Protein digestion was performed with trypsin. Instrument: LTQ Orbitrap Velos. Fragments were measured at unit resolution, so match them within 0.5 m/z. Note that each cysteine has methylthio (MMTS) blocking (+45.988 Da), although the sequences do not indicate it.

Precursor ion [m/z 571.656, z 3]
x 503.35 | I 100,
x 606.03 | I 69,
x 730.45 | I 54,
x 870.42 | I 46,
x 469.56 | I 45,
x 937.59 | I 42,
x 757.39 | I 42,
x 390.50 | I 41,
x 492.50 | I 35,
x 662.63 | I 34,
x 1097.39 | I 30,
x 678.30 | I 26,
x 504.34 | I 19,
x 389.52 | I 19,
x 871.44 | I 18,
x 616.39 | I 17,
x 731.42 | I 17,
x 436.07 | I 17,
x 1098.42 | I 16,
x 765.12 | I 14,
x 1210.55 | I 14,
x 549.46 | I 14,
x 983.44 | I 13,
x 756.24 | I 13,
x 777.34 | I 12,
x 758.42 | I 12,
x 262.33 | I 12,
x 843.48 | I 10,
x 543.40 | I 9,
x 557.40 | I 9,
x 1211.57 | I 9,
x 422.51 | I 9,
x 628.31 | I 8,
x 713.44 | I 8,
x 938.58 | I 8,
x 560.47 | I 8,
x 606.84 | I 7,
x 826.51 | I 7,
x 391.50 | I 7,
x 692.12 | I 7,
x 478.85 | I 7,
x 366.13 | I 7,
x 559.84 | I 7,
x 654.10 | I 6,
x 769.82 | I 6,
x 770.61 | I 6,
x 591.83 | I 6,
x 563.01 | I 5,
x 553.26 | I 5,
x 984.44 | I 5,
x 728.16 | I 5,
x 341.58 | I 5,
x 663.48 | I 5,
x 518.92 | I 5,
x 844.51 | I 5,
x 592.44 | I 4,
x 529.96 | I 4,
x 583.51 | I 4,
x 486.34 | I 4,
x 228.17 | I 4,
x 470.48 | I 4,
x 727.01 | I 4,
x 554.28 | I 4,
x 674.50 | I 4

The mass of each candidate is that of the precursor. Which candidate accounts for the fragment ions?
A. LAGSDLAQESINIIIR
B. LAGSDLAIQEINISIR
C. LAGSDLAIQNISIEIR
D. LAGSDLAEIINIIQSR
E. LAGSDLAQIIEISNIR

(D)

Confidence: high
Interpreted peaks: y2+ at 262.33, y3+ at 390.50, y3+ isotope at 391.50, y7++ at 422.51, b9++ at 436.07, y8++ at 478.85, y4-NH3+ at 486.34, b10++ at 492.50, y4+ at 503.35, y4+ isotope at 504.34, y9++ at 543.40, b11++ at 549.46, b6+ at 557.40, b12++ at 606.03, y5+ at 616.39, b7+ at 628.31, b13++ at 662.63, y6-NH3+ at 713.44, y6+ at 730.45, y6+ isotope at 731.42, b8+ at 757.39, b8+ isotope at 758.42, y14++ at 765.12, y7-NH3+ at 826.51, y7+ at 843.48, y7+ isotope at 844.51, b9+ at 870.42, b9+ isotope at 871.44, b10+ at 983.44, b10+ isotope at 984.44, b11+ at 1097.39, b11+ isotope at 1098.42, b12+ at 1210.55, b12+ isotope at 1211.57